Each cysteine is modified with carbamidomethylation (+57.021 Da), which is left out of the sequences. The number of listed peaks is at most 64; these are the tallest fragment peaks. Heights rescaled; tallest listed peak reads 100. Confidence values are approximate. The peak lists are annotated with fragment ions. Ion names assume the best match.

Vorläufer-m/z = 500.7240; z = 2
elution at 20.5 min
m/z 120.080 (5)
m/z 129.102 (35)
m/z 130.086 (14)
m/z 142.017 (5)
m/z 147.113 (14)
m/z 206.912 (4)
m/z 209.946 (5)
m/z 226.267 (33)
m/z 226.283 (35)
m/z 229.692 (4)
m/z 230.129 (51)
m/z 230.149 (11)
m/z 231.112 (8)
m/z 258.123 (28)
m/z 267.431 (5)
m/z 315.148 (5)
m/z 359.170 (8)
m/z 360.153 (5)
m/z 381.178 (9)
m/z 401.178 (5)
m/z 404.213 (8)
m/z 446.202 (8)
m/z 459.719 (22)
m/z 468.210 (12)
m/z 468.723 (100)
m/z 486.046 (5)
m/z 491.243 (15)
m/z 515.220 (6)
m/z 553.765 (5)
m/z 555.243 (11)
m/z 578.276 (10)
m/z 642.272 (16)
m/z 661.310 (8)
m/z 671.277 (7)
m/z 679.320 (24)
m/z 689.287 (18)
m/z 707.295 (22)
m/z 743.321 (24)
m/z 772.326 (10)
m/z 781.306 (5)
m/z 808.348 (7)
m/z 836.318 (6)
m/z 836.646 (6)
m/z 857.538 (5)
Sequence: unidentified
Precursor neutral mass: 999.433 Da

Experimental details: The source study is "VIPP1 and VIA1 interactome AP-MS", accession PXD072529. The study covers Synechocystis sp. PCC 6803 and Chlamydomonas reinhardtii. The sample: extract: co-immunoprecipitation eluate, in-gel trypsin digest. Digestion enzyme: trypsin. Fragmentation was done with HCD.